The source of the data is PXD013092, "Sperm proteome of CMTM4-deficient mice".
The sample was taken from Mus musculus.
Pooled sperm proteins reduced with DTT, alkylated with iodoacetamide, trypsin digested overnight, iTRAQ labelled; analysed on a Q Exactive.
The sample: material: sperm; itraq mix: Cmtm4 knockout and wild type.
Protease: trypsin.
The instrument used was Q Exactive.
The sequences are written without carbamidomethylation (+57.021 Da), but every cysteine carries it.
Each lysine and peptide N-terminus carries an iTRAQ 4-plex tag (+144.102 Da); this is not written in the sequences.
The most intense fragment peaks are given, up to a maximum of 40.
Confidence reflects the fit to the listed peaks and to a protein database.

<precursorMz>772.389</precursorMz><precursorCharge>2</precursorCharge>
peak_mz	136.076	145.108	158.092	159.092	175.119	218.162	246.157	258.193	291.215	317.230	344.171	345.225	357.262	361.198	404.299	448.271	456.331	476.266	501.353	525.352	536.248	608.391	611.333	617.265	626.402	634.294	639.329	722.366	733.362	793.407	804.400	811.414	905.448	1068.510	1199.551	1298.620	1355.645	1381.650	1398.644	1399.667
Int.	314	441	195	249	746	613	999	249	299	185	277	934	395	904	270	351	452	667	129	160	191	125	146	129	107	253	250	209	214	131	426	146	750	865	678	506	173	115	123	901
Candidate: TVMYTAVGSEWR, secure
Mods: only the fixed ones | Chemical formula: C66[13C]3H106N17[15N]O20S | Theoretical neutral mass: 1542.7622 Da | Intensity explained: 76% | Bond coverage: 9 of 11 | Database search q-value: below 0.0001 | Source protein: Mitochondrial chaperone BCS1 (Bcs1l, Q9CZP5) | Protein positions: 166-177 | Precursor neutral mass: 1542.763 Da | Order not shown by the fragments: G8-E10
Labelled peaks: y1 175.119, y2 361.198, y5 634.294, y6 733.362, y7 804.400, y8 905.448, y9 1068.510, y10 1199.551, y11 1298.620, b1 246.157, b2 345.225, b3 476.266, b4 639.329, b6 811.414, y1-NH3 158.092, y2-NH3 344.171, y5-NH3 617.265, b5-H2O 722.366, b6-H2O 793.407, a1 218.162, a2 317.230, a3 448.271, a4 611.333, imm. Y 136.076, imm. W 159.092, cleaved tag 145.108